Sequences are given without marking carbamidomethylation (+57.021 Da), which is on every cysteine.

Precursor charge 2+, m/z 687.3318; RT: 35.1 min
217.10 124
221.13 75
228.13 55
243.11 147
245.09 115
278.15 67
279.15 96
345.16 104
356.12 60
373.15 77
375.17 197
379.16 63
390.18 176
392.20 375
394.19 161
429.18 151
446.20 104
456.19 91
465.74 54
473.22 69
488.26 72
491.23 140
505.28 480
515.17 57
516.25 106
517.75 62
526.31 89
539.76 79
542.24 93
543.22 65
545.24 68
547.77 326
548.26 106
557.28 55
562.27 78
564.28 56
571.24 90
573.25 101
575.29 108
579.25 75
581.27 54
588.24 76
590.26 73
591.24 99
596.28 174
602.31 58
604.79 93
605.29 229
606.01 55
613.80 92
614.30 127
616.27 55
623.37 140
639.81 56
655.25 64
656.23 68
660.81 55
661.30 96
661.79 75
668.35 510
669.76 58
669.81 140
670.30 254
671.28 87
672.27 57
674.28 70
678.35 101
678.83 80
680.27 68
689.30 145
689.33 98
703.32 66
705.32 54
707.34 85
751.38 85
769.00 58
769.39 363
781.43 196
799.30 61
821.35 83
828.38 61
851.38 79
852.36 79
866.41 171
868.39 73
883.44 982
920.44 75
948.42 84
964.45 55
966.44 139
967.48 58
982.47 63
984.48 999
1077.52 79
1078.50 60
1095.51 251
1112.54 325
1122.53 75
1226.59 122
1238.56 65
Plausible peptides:
1) FNQTNTYLNMK	0.50
2) FNQTNTYINMK	0.50
Fragment annotation (best match): 228.13 internal-LN, 243.11 internal-NQ, 245.09 b2-NH3, 278.15 y2, 373.15 b3-NH3, 375.17 y3-NH3, 379.16 internal-NTY, 390.18 b3, 392.20 y3, 473.22 b4-H2O, 488.26 y4-NH3, 491.23 b4, 505.28 y4, 547.77 y9-H2O^2+, 548.26 y9-NH3^2+, 588.24 b5-NH3, 604.79 y10-H2O^2+, 605.29 y10-NH3^2+, 613.80 y10^2+, 614.30 y10^2+ 13C, 668.35 y5, 689.30 b6-NH3, 751.38 y6-H2O, 769.39 y6, 851.38 b7-H2O, 852.36 b7-NH3, 866.41 y7-NH3, 883.44 y7, 964.45 b8-H2O, 982.47 b8, 984.48 y8, 1078.50 b9-H2O, 1095.51 y9-NH3, 1112.54 y9, 1226.59 y10

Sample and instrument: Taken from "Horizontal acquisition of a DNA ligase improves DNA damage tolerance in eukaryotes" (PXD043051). In terms of species, the sample is from Adineta vaga. Conditions of this sample: material: whole animal soluble protein extract. enzyme=trypsin. Measured on timsTOF Pro.